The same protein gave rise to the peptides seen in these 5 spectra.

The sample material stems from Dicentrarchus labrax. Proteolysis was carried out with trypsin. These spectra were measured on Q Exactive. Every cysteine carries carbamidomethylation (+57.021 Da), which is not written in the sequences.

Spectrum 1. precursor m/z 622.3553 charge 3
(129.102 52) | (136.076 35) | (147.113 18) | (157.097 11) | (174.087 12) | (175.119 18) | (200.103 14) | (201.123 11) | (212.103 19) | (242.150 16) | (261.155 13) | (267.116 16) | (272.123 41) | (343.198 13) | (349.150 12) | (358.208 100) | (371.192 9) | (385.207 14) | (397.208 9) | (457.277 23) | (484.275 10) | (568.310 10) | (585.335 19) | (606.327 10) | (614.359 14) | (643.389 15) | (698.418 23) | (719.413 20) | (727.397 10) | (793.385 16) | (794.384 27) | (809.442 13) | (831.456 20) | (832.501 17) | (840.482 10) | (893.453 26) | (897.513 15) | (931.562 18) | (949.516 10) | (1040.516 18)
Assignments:
147.11  y1
261.16  y2
358.21  y3
457.28  y4
585.34  y5
698.42  y6
897.51  y8
157.10  b2
272.12  b3
371.19  b4
484.28  b5
727.40  b7
840.48  b8
568.31  y5-NH3
129.10  a2
343.20  a4
200.10  int(QA)
212.10  int(PN)
242.15  int(LQ)
385.21  int(GDVL)
Putative IDs:
#1 VGDVLKDLQAQIQVPNK [0.99]

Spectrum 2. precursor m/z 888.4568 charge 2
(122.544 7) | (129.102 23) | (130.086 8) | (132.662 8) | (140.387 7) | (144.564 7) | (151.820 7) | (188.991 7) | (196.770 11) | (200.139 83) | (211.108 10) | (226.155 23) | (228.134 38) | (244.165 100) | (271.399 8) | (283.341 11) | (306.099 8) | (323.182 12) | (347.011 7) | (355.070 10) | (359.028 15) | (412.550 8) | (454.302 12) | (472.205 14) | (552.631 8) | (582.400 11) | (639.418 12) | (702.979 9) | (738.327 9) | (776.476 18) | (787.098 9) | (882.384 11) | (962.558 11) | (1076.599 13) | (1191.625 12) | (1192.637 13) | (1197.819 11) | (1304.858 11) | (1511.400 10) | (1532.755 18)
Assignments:
244.17  y2
454.30  y4
582.40  y5
639.42  y6
776.48  y7
962.56  y8
1076.60  y9
1191.63  y10
228.13  b2
472.21  b4
1532.76  b13
129.10  y1-H2O
130.09  y1-NH3
226.16  y2-H2O
211.11  b2-NH3
200.14  a2
323.18  int(HGK)
1192.64  y10 M+1
Putative IDs:
#1 NIEDLDNWHGKPIPK [0.99]

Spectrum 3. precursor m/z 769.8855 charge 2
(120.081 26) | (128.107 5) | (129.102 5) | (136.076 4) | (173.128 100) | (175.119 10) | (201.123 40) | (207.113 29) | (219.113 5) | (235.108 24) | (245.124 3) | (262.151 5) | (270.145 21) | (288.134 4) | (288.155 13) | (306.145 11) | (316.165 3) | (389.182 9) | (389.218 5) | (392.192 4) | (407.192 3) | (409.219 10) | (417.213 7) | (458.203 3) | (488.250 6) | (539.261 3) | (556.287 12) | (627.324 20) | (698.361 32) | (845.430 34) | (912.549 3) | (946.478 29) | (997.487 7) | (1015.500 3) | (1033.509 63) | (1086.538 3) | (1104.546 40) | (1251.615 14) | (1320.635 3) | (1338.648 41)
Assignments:
175.12  y1
262.15  y2
409.22  y3
556.29  y4
627.32  y5
698.36  y6
845.43  y7
946.48  y8
1033.51  y9
1104.55  y10
1251.62  y11
1338.65  y12
201.12  b2
288.16  b3
245.12  y2-NH3
392.19  y3-NH3
539.26  y4-NH3
1015.50  y9-H2O
1086.54  y10-H2O
1320.64  y12-H2O
270.15  b3-H2O
417.21  b4-H2O
488.25  b5-H2O
173.13  a2
207.11  int(SF-CO)
219.11  int(FA)
235.11  int(SF)
288.13  int(SFA-H2O)
306.15  int(SFA)
407.19  int(FAST)
120.08  immonium F
Putative IDs:
#1 TVSFASTFAAFFSR [0.99]

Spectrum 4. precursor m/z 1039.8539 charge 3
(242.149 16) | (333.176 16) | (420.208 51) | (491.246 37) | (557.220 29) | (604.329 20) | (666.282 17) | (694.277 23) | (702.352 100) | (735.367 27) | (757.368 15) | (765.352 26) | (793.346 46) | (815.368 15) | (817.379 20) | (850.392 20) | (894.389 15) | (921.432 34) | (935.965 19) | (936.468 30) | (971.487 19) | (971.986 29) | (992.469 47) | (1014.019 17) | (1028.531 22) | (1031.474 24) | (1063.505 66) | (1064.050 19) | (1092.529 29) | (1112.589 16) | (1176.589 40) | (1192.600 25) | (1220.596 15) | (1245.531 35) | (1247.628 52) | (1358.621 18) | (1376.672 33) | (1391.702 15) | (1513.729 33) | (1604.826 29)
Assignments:
333.18  y3
420.21  y4
491.25  y5
604.33  y6
735.37  y7
850.39  y8
921.43  y9
992.47  y10
1063.51  y11
1176.59  y12
1247.63  y13
1376.67  y14
1513.73  y15
757.37  y15++
1112.59  y23++
557.22  b5
694.28  b6
793.35  b7
894.39  b8
1092.53  b10
1220.60  b12
1604.83  b16
935.97  b18++
971.49  b19++
666.28  a6
765.35  a7
1192.60  a12
242.15  int(AGI)
936.47  b18++ M+1
971.99  b19++ M+1
Putative IDs:
#1 (pyro)-QSDKDHVTVVGAGITLHEALAAADMLASEGK [0.99]

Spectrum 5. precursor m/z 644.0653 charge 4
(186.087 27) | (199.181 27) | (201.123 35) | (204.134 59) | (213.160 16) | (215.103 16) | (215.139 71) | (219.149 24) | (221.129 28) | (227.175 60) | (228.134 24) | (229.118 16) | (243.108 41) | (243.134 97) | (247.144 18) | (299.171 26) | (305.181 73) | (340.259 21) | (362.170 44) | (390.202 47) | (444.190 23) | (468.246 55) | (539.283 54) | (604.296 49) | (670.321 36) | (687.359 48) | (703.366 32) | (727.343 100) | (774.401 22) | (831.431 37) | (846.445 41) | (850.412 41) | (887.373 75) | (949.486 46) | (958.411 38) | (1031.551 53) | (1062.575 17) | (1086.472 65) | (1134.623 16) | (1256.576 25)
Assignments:
204.13  y2
305.18  y3
468.25  y4
539.28  y5
670.32  y6
727.34  y7
887.37  y8
444.19  y8++
958.41  y9
1086.47  y11
1256.58  y13
243.13  b2
390.20  b3
604.30  b5
703.37  b6
774.40  b7
215.14  a2
186.09  int(GQ)
201.12  int(SL)
215.10  int(VD)
219.15  int(FV-CO)
228.13  int(GLG)
243.11  int(GQG)
247.14  int(FV)
299.17  int(LGQ)
362.17  int(FVD)
Putative IDs:
#1 LEFVDVATGSLGQGLGAACGMAYTGK [0.99]

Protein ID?
Transketolase (tktb, A0A8C4HB22).

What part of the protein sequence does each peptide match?
LEFVDVATGSLGQGLGAACGMAYTGK (115-140), NIEDLDNWHGKPIPK (253-267), VGDVLKDLQAQIQVPNK (270-286), TVSFASTFAAFFSR (386-399), QSDKDHVTVVGAGITLHEALAAADMLASEGK (501-531).

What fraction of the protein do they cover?
Sequence coverage: 103/629 residues, 16%.